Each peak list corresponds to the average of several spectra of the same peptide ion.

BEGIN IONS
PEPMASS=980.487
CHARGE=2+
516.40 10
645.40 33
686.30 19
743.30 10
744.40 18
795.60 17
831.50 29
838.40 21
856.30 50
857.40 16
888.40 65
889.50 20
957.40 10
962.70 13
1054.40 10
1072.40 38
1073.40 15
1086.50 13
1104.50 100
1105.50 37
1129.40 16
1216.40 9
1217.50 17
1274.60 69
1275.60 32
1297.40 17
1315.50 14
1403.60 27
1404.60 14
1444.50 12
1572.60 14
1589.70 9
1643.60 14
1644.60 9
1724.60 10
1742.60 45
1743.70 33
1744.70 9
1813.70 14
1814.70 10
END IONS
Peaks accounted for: y5 at 516.40; y6 +E at 645.40; y7 +V at 744.40; y8 +S at 831.50; y9 +G at 888.40; y11 +ES at 1104.50; y12 +I at 1217.50; y13 +G at 1274.60; y14 +E at 1403.60; y15 +W at 1589.70; y15++ at 795.60; b6 at 686.30; b7 +G at 743.30; b8 +I at 856.30; b10 +ES at 1072.40; b11 +G at 1129.40; b12 +S at 1216.40; b13 +V at 1315.50; b14 +E at 1444.50; b15 +Q at 1572.60; b16 +A at 1643.60; b17 +V at 1742.60; b18 +A at 1813.70; y11-H2O at 1086.50; b8-H2O at 838.40; b10-H2O at 1054.40; y10-H2O or a9 at 957.40; b8 isotope at 857.40; y9 isotope at 889.50; b10 isotope at 1073.40; y11 isotope at 1105.50; y13 isotope at 1275.60; y14 isotope at 1404.60; b16 isotope at 1644.60; b17 isotope at 1743.70; b18 isotope at 1814.70
Match: GAIEWEGIESGSVEQAVAK
Estimated probability: 0.99
PTMs: none; Molecular formula: C85H134N22O31; Taxon: Gallus gallus; Residues the ladder does not order: G1-E4, E9-S10

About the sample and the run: Sampled organism(s): Gallus gallus. Dissociation method: CID. Fragment tolerance: 0.5 m/z.